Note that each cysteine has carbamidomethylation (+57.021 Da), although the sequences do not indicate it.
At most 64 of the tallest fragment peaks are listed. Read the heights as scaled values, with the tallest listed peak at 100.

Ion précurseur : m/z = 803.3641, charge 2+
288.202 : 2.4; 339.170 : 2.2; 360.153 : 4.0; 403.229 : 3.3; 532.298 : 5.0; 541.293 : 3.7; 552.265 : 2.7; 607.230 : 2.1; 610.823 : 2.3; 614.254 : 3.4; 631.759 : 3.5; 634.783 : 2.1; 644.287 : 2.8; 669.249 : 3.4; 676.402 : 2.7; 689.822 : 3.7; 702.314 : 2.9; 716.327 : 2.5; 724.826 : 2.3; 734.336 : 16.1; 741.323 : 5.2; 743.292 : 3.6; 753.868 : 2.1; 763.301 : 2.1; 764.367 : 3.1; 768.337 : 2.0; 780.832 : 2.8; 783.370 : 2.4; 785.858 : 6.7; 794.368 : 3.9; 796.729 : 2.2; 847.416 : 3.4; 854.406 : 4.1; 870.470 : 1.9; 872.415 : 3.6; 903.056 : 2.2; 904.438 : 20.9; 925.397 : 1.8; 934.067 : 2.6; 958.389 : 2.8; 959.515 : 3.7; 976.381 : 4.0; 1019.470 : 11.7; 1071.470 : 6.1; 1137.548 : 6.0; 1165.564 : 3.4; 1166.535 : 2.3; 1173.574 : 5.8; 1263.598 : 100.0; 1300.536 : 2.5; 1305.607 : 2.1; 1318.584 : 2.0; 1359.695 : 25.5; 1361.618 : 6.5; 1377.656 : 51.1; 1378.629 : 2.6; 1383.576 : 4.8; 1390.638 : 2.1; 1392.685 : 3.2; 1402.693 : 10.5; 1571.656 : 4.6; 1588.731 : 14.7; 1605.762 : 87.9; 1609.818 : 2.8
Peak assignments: 288.202 is y(2) +IR; 403.229 is y(3) +D; 734.336 is y(6) +SDE; 847.416 is y(7) +L; 904.438 is y(8) +G; 1019.470 is y(9) +D; 1166.535 is y(10) +F; 1263.598 is y(11) +P; 702.314 is b(6); 872.415 is b(8) +GL; 716.327 is y(6)-18; 741.323 is b(7)-18; 854.406 is b(8)-18; 1300.536 is b(12)-18; 794.368 is precursor-18^2; 360.153 is PFD internal
Proposed sequence: EVNPFDGLSDEDIR (good)
Chemical formula: C68H104N18O27
Theoretical neutral mass: 1604.7318 Da
Matched intensity: 36%
Cleavages seen: 8 of 13
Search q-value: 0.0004
Order not shown by the fragments: E1-N3, S9-E11, I13-R14

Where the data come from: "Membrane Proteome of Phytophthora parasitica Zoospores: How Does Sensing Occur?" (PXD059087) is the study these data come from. The analysed material came from Phytophthora nicotianae. Sample conditions: material: zoospore flagella membrane fraction; time: zoospore stage; medium: V8 liquid medium, then 2% water agar for 7 days, zoospores released in water; extract: membrane-enriched (Mem-PER), SDS-PAGE gel band in-gel tryptic digest. Cleaved with trypsin. Acquired on timsTOF Pro.